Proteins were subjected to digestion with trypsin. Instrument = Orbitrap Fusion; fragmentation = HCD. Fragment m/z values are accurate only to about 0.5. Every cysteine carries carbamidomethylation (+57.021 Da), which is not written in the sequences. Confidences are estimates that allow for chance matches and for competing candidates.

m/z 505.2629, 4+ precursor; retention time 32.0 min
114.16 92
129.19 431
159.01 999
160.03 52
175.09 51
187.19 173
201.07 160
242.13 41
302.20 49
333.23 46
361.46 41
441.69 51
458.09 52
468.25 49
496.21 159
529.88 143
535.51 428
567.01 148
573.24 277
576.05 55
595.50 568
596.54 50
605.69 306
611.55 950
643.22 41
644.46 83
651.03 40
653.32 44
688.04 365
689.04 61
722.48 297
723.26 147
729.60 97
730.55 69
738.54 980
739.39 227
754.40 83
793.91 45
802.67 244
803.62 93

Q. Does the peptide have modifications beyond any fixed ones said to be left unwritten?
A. No, none.

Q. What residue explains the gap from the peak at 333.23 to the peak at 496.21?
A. The observed gap, 162.98, agrees with the residue mass of tyrosine (Y), 163.06.

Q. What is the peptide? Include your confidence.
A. SVDLKTGQPVRDPEYGTR
Assignment confidence: 99%
Runners-up: none found

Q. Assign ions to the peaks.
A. [(159.01, "a2"), (175.09, "y1"), (187.19, "b2"), (302.20, "b3"), (333.23, "y3"), (496.21, "y4"), (535.51, "y14 3+"), (573.24, "y15 3+"), (595.50, "y10 2+"), (611.55, "y16 3+"), (644.46, "b6"), (688.04, "y12 2+"), (722.48, "y6"), (729.60, "y13-H2O 2+"), (738.54, "y13 2+"), (802.67, "y14 2+")]